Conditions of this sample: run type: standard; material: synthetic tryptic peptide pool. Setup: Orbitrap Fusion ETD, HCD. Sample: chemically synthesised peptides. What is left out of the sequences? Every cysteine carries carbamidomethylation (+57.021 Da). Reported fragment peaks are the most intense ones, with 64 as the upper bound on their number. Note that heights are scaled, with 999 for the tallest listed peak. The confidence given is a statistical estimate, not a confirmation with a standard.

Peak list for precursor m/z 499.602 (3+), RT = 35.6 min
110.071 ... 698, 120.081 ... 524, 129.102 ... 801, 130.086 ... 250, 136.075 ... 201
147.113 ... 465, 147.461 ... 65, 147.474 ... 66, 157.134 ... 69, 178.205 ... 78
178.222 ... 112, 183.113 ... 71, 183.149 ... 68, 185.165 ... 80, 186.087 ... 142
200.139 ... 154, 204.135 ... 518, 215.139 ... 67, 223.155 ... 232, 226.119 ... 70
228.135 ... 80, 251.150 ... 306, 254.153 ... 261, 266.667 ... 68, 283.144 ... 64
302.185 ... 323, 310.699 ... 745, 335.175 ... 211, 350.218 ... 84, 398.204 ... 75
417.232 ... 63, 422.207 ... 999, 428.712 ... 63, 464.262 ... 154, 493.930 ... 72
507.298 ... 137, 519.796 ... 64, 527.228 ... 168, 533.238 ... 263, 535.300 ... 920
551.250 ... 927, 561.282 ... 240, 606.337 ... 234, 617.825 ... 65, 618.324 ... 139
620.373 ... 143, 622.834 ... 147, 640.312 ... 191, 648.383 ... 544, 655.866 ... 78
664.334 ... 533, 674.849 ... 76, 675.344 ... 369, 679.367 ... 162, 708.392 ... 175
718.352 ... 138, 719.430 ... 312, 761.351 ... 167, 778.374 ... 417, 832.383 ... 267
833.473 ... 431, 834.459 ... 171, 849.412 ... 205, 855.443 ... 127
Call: LVHNALANLESMGK [99%]
Modified residues: none
Molecular formula: C64H109N19O20S
Calculated monoisotopic mass: 1495.7817 Da
Order not fixed by the main ion series: L1-H3
Annotation: 110.071 [H immonium], 129.102 [y1-H2O], 130.086 [y1-NH3], 147.113 [y1], 185.165 [a2], 186.087 [int. NA], 200.139 [int. NL-CO], 204.135 [y2], 228.135 [int. NL], 335.175 [y3], 350.218 [b3], 417.232 [b8++], 422.207 [y4], 464.262 [b4], 493.930 [precursor-NH3+++], 507.298 [a5], 533.238 [y5-H2O], 535.300 [b5], 551.250 [y5], 648.383 [b6], 664.334 [y6], 761.351 [y7-NH3], 778.374 [y7], 832.383 [y8-NH3], 849.412 [y8]